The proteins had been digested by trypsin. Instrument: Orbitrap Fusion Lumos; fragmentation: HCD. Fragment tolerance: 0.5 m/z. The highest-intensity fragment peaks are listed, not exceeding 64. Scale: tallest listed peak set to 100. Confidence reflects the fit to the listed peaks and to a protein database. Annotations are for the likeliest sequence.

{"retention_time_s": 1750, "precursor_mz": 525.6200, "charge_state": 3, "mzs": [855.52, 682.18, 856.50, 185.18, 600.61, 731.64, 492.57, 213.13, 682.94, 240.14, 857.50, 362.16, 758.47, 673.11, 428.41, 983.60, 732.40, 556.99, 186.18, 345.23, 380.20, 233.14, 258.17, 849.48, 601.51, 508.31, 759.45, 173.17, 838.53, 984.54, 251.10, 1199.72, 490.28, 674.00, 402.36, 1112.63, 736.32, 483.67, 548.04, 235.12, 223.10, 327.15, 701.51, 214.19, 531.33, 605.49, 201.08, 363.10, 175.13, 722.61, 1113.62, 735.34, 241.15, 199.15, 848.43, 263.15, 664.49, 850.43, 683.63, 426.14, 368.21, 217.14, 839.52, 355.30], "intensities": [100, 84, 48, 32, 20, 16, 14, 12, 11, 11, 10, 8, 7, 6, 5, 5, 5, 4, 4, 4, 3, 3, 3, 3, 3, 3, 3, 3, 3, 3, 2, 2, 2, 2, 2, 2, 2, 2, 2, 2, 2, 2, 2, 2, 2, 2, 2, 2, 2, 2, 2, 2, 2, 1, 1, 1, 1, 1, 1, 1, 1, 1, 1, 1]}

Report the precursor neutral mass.
1573.838 Da, obtained as 3 × (m/z − 1.00728).

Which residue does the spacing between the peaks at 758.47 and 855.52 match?
Observed difference: 97.05. Matching residue: proline (P). Residue mass: 97.05.

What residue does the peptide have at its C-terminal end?
Arginine, R.

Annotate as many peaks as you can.
402.36 (y3 +NLR) | 758.47 (y7) | 855.52 (y8 +P) | 428.41 (y8 2+) | 983.60 (y9 +K) | 492.57 (y9 2+) | 1112.63 (y10 +E) | 556.99 (y10 2+) | 1199.72 (y11 +S) | 600.61 (y11 2+) | 682.18 (y12 2+ +Y) | 731.64 (y13 2+ +V) | 213.13 (b2 +IV) | 838.53 (y8-NH3) | 673.11 (y12-H2O 2+) | 185.18 (a2) | 759.45 (y7 iso1) | 839.52 (y8-NH3 iso1) | 856.50 (y8 iso1) | 984.54 (y9 iso1) | 1113.62 (y10 iso1)

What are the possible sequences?
IVYSEKPGGLENLR - 90%

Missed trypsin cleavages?
Missed cleavages: none.

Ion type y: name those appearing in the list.
y3, y7, y8, y9, y10, y11, y12 and y13.

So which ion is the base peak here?
m/z 855.52: y8, the last 8 residues (PGGLENLR), charge 1+.